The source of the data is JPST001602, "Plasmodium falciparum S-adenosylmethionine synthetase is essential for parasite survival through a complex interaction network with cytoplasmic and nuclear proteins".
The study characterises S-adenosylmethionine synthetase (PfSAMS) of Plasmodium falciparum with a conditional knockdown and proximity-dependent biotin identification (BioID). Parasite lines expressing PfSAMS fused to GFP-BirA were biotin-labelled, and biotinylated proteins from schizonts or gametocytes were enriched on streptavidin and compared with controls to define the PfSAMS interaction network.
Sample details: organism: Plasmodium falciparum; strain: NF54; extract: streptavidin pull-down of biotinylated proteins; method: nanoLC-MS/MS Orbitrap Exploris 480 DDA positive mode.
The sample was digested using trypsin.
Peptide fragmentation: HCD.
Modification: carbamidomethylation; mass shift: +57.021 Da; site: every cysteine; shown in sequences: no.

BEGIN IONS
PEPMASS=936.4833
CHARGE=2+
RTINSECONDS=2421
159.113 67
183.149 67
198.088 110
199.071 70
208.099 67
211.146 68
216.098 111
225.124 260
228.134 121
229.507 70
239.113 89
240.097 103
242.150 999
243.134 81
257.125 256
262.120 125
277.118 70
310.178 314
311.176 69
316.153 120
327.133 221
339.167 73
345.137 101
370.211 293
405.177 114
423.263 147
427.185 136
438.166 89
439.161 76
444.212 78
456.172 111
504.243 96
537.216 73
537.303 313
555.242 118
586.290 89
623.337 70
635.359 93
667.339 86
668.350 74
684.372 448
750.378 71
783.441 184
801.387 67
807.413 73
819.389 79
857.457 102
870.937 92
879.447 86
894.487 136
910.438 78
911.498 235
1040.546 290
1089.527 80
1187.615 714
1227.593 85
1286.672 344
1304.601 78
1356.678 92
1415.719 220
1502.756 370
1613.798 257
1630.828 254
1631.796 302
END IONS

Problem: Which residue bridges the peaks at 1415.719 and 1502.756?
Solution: The spacing of 87.037 matches serine (S), whose residue mass is 87.032.

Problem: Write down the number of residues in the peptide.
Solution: Residues: 15.

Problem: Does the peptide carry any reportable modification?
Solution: Nope.

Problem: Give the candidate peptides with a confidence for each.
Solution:
#1 IQQSEVFEQVFNLYK (confidence 99%)

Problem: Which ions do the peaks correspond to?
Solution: 198.09: int. QS-H2O, 216.10: int. QS, 225.12: b2-NH3, 228.13: int. QV, 242.15: b2, 257.13: int. QQ, 262.12: int. FN, 277.12: int. FE, 310.18: y2, 316.15: int. SEV, 370.21: b3, 405.18: int. FEQ, 423.26: y3, 444.21: int. QSEV, 504.24: int. VFEQ, 537.30: y4, 586.29: b5, 667.34: b6-H2O, 684.37: y5, 783.44: y6, 870.94: y14-H2O++, 894.49: y7-NH3, 911.50: y7, 1040.55: y8, 1089.53: b9, 1187.62: y9, 1286.67: y10, 1415.72: y11, 1502.76: y12, 1613.80: y13-NH3, 1630.83: y13